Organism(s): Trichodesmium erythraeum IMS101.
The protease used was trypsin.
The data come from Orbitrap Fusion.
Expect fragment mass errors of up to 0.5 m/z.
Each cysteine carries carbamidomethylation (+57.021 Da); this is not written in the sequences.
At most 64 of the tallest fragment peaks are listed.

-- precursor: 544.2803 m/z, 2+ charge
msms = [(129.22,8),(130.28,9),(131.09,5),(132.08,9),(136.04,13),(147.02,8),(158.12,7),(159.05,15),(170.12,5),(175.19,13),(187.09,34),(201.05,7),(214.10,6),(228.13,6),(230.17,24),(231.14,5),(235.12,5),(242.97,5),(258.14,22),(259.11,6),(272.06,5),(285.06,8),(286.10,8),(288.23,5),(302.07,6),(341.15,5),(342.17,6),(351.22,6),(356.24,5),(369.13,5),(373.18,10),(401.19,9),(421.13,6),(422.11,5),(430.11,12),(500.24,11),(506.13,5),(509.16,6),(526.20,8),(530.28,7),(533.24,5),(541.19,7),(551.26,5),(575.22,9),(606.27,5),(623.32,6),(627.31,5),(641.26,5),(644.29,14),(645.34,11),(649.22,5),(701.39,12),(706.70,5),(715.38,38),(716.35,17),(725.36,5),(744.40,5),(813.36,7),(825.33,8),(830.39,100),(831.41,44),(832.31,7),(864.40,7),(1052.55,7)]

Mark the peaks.
y(1) = 175.19 | y(2) = 288.23 | y(3) = 401.19 | y(5) = 644.29 | y(6) = 715.38 | y(7) = 830.39 | b(2) = 258.14 | b(3) = 373.18 | y(1)-NH3 = 158.12 | y(5)-NH3 = 627.31 | y(7)-NH3 = 813.36 | b(5)-NH3 = 541.19 | a(2) = 230.17 | immonium W = 159.05 | y(6) isotope = 716.35 | y(7) isotope = 831.41

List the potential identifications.
AWDANEIIR
Assignment confidence: 99%

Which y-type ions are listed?
y1, y2, y3, y5, y6 and y7.

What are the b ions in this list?
b2 and b3.

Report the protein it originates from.
NmrA-like (Tery_3162, Q10ZN4), residues 207 to 215.

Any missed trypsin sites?
There are none.